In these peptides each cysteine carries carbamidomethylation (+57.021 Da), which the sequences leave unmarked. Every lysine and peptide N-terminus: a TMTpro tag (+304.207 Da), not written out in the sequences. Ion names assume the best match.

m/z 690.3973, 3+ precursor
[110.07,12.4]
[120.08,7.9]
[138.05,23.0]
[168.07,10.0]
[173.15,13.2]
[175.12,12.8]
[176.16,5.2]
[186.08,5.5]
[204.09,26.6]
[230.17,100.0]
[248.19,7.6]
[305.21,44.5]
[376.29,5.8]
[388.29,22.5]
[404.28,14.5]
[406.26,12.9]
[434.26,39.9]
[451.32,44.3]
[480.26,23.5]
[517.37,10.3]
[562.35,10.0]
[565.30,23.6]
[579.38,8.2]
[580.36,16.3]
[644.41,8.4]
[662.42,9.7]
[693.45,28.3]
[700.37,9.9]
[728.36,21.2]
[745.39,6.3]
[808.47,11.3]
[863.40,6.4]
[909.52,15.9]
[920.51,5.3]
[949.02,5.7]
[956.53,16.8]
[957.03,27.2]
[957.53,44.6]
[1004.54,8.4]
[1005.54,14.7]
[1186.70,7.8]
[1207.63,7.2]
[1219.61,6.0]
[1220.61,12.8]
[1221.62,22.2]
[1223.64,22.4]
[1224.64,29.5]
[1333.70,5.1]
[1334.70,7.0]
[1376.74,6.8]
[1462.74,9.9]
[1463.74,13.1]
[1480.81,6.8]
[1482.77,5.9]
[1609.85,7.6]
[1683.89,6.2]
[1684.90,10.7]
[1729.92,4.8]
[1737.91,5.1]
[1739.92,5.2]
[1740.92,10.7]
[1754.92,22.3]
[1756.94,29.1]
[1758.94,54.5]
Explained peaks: 451.32 [y1], 580.36 [y2], 693.45 [y3], 808.47 [y4], 909.52 [y5], 434.26 [b1], 565.30 [b2], 728.36 [b3], 1376.74 [b6], 562.35 [y2-18], 406.26 [a1], 700.37 [a3], 305.21 [cleaved tag]
Candidates: {"EMYKTDLEK": 0.99}
Calculated mass: 2068.1696 Da
Cleavages seen: 8 of 8
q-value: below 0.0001
Order taken from the database: none

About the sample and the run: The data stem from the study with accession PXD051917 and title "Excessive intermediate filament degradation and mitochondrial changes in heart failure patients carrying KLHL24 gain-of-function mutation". Sample species: Homo sapiens. Digested with trypsin. Acquired on Orbitrap Exploris 480 with HCD.